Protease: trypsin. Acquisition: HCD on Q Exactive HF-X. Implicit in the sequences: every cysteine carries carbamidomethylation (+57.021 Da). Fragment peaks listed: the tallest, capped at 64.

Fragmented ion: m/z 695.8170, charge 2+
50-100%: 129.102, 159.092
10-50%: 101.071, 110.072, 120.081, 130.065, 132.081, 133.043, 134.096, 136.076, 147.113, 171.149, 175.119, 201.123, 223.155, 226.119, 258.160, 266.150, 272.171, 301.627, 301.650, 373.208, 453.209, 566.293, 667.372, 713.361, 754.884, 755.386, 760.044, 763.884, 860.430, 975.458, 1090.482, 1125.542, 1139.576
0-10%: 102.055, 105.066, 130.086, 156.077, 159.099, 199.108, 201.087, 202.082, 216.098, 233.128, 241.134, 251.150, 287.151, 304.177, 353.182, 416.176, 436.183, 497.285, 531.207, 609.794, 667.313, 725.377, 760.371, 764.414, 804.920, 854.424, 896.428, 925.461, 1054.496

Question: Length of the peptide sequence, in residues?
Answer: Residues: 11.

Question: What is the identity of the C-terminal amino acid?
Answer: R, that is, arginine.

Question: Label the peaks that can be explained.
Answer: Imm-F (120.081), Imm-Y (136.076), y1 (175.119), b4 (416.176), y3-NH3 (436.183), y3 (453.209), b5 (531.207), y4 (566.293), y9^2+ (609.794), y10^2+ (667.313), y5 (713.361), y6 (860.430), y7 (975.458), y8 (1090.482)

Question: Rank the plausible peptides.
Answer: GDKDDFFIYDR (0.99)

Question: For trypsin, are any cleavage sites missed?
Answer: 1 skipped, after K3.

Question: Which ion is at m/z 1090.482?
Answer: m/z 1090.482 corresponds to y8, i.e. the last 8 residues (DDFFIYDR), charge 1+.